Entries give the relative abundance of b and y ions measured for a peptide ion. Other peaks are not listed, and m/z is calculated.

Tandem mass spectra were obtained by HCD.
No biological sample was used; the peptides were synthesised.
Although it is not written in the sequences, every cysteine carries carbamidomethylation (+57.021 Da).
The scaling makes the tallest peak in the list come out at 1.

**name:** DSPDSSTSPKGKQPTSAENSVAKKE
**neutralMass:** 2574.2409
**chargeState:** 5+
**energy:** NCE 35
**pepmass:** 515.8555
#m/z (Th)  height  Ion
148.060  1.00  y1
203.066  0.97  b2
238.147  0.09  y4²⁺
276.155  0.89  y2
287.682  0.13  y5²⁺
300.119  0.20  b3
331.198  0.15  y6²⁺
388.219  0.17  y7²⁺
404.250  0.28  y3
420.886  0.23  y12³⁺
452.740  0.08  y8²⁺
475.287  0.97  y4
488.259  0.12  y9²⁺
506.270  0.16  y14³⁺
531.775  0.27  y10²⁺
567.976  0.04  y16³⁺
574.356  0.25  y5
582.299  0.27  y11²⁺
600.327  0.30  y17³⁺
600.946  0.14  b18³⁺
629.337  0.14  y18³⁺
630.825  0.46  y12²⁺
661.388  0.18  y6
663.020  0.09  y19³⁺
692.031  0.11  y20³⁺
721.041  0.11  y21³⁺
759.384  0.24  y22³⁺
775.431  0.14  y7
787.413  0.05  y15²⁺
899.987  0.04  y17²⁺
900.916  0.04  b18²⁺
904.473  0.05  y8
975.511  0.05  y9
1062.543  0.09  y10
//

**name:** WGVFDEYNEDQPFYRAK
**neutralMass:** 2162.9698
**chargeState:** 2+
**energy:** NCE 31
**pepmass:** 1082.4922
#m/z (Th)  height  Ion
147.113  0.01  y1
218.150  0.03  y2
244.108  0.52  b2
343.176  0.36  b3
374.251  0.17  y3
490.245  0.05  b4
537.314  0.15  y4
577.285  0.03  y9²⁺
605.272  0.17  b5
634.307  0.01  y10²⁺
684.383  0.07  y5
715.839  0.04  y11²⁺
734.314  0.06  b6
780.360  0.13  y12²⁺
781.436  1.00  y6
837.873  0.12  y13²⁺
897.378  0.07  b7
909.494  0.75  y7
911.408  0.49  y14²⁺
960.942  0.25  y15²⁺
973.921  0.06  b15²⁺
989.453  0.30  y16²⁺
1009.439  0.07  b16²⁺
1011.421  0.04  b8
1024.521  0.25  y8
1140.463  0.06  b9
1153.564  0.19  y9
1255.490  0.19  b10
1267.607  0.40  y10
1383.549  0.06  b11
1430.670  0.36  y11
1559.713  0.21  y12
1674.740  0.17  y13
1821.808  0.09  y14
//

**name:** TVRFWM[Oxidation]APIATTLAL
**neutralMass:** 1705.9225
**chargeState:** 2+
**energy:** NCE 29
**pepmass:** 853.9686
#m/z (Th)  height  Ion
132.102  0.08  y1
201.123  0.03  b2
203.139  0.23  y2
316.223  0.10  y3
357.224  0.11  b3
417.271  0.03  y4
454.726  0.23  b7²⁺
503.252  0.63  b8²⁺
504.293  0.31  b4
559.794  0.72  b9²⁺
595.313  1.00  b10²⁺
645.837  0.22  b11²⁺
690.372  0.11  b5
696.361  0.11  b12²⁺
752.903  0.12  b13²⁺
788.421  0.14  b14²⁺
799.492  0.04  y8
837.408  0.28  b6
908.445  0.87  b7
1118.582  0.55  b9
1189.619  0.49  b10
1290.666  0.24  b11
1391.714  0.26  b12
1504.798  0.08  b13
//

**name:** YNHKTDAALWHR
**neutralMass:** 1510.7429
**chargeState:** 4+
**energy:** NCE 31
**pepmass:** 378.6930
#m/z (Th)  height  Ion
156.593  0.10  y2²⁺
175.119  0.60  y1
249.632  0.11  y3²⁺
278.114  0.04  b2
306.174  0.13  y4²⁺
312.178  0.81  y2
341.693  0.06  y5²⁺
377.211  0.06  y6²⁺
380.175  0.04  b6²⁺
412.220  0.04  y10³⁺
415.172  0.05  b3
415.693  0.09  b7²⁺
434.725  0.03  y7²⁺
450.234  0.04  y11³⁺
451.212  0.08  b8²⁺
485.249  0.04  y8²⁺
498.257  1.00  y3
543.267  0.03  b4
549.296  0.03  y9²⁺
611.341  0.33  y4
644.315  0.02  b5
682.378  0.12  y5
753.415  0.07  y6
759.342  0.02  b6
830.379  0.02  b7
868.442  0.05  y7
901.416  0.03  b8
969.490  0.03  y8
//

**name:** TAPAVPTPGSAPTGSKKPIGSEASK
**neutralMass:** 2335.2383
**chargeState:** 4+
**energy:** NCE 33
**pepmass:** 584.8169
#m/z (Th)  height  Ion
147.113  0.13  y1
173.092  0.20  b2
234.145  0.07  y2
270.145  0.08  b3
305.182  0.06  y3
341.182  0.10  b4
440.250  0.13  b5
462.924  0.44  y14³⁺
566.972  0.81  y18³⁺
578.278  0.16  y6
594.833  0.06  y12²⁺
645.357  0.17  y13²⁺
693.883  0.95  y14²⁺
729.402  0.12  y15²⁺
772.918  0.18  y16²⁺
788.415  0.38  y8
801.428  0.30  y17²⁺
823.449  0.06  b18²⁺
849.955  1.00  y18²⁺
949.005  0.23  y20²⁺
1188.658  0.07  y12
1386.759  0.08  y14
//